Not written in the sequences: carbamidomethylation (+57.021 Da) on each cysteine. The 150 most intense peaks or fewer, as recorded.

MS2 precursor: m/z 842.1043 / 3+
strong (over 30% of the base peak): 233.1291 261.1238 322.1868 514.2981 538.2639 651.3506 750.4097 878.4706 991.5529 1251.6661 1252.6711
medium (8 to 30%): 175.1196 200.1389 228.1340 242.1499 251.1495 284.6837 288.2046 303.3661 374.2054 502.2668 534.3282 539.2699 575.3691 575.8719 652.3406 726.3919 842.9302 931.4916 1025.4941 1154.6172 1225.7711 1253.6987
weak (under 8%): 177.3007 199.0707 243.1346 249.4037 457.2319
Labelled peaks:
175.1196,y1
322.1868,y2
538.2639,y4
651.3506,y5
750.4097,y6
878.4706,y7
991.5529,y8
1154.6172,y9
1251.6661,y10
726.3919,b8
261.1238,y4-NH3^2
1025.4941,b11-H2O
200.1389,internal-LN-CO
228.1340,internal-LN
242.1499,internal-LQ
243.1346,internal-LE
374.2054,internal-PYL
502.2668,internal-PYLQ
539.2699,y4 isotope
1252.6711,y10 isotope
Match: GPGSSLNLESTVMPYLQVLSEFR
Match probability: 0.90
Next best: none
PTMs: none
Elemental formula: C112H178N28O36S
Monoisotopic mass: 2523.2679 Da
Protein: Cysteine--tRNA ligase, cytoplasmic (CARS1, A0ABI7W6C8)
Residues: 656-678
Organism: Felis catus
Neutral mass: 2523.291 Da
Order not fixed by the main ion series: G1-L8, E9-M13, S20-E21

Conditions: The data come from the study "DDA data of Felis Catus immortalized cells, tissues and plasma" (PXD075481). Sample organism: Felis catus. Sample conditions: material: brain tissue; health: healthy. The peptides come from proteins digested with trypsin. Data were collected with HCD fragmentation on Q Exactive HF.